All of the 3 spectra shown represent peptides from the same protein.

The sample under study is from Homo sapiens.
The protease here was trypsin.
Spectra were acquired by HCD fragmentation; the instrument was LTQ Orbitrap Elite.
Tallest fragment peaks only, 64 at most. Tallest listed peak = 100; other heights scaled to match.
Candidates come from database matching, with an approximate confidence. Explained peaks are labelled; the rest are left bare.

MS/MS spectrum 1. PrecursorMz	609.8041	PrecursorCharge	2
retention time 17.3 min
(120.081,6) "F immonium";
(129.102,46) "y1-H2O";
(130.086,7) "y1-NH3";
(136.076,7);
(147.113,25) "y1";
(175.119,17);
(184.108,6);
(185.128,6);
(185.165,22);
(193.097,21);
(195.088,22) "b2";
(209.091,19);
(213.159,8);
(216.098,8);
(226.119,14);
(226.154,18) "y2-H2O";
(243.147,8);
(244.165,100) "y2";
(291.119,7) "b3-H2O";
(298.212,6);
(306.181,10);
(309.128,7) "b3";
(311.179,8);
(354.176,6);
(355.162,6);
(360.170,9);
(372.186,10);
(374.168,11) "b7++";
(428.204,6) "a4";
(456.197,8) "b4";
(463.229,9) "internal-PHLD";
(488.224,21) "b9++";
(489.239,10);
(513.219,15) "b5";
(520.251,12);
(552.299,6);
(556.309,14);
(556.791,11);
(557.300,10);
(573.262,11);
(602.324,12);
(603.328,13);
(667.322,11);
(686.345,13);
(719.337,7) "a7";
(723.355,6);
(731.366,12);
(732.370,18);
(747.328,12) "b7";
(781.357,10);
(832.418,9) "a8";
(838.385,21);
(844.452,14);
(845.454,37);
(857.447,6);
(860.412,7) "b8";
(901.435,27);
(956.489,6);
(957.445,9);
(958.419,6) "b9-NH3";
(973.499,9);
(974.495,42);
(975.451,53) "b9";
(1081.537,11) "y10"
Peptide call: HGNFGPHLDPK (99%)
Probably mixed in: NKELEIAQDR/2 at m/z 608.32, with y1 = 175.119 | b2 = 243.147 | b3 = 372.186 | y4 = 489.239 | y5 = 602.324 | y6 = 731.366 | y7 = 844.452

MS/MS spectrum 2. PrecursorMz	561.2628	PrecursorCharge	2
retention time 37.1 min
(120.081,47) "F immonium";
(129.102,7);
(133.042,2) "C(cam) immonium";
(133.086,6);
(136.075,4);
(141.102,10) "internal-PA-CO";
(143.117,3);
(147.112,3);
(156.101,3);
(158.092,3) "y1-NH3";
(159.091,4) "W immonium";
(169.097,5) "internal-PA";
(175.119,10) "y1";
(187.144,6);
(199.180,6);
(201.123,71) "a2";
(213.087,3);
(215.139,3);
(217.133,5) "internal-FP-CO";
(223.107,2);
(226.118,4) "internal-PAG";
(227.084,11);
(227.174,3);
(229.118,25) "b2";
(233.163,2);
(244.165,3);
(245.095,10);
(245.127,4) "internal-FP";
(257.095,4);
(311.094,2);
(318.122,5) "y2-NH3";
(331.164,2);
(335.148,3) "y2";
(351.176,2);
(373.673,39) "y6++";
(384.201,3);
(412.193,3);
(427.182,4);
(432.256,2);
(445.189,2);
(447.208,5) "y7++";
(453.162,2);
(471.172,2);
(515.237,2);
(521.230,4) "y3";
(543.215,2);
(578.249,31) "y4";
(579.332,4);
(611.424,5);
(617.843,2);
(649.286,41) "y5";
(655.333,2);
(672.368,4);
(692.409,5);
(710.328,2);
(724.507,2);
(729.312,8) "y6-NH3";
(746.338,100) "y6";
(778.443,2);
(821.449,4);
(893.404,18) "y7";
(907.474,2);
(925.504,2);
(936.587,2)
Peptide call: DIFPAGWC[+57.0215]R (99%)

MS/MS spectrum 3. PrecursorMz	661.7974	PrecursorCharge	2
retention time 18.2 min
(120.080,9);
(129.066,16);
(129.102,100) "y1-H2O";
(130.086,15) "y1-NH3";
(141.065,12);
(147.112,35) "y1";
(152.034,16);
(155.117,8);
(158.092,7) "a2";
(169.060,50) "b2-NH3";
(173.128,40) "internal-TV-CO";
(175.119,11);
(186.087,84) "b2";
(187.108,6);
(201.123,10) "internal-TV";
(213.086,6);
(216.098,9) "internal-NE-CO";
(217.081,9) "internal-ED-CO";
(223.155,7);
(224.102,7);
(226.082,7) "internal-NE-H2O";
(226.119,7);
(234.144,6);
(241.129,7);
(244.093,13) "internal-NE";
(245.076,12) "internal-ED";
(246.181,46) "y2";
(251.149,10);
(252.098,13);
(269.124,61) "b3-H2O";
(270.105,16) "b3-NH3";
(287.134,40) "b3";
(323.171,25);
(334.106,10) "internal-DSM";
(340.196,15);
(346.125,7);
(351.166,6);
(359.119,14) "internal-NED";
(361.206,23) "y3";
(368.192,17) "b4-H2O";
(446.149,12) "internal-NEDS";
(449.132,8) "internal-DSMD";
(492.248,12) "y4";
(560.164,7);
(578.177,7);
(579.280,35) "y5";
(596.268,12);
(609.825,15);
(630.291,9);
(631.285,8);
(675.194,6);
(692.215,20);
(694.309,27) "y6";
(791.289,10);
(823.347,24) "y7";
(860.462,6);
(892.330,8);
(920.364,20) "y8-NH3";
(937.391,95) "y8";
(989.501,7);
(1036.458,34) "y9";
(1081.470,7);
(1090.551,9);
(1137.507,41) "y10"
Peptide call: GQTVNEDSMDVK (99%)

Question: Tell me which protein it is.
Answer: Sex comb on midleg-like protein 2 (SCML2, Q9UQR0).

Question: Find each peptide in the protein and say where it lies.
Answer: GQTVNEDSMDVK (2-13), DIFPAGWCR (223-231), HGNFGPHLDPK (364-374).

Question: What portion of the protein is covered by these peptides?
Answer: In residues: 32 of 700, or 5%.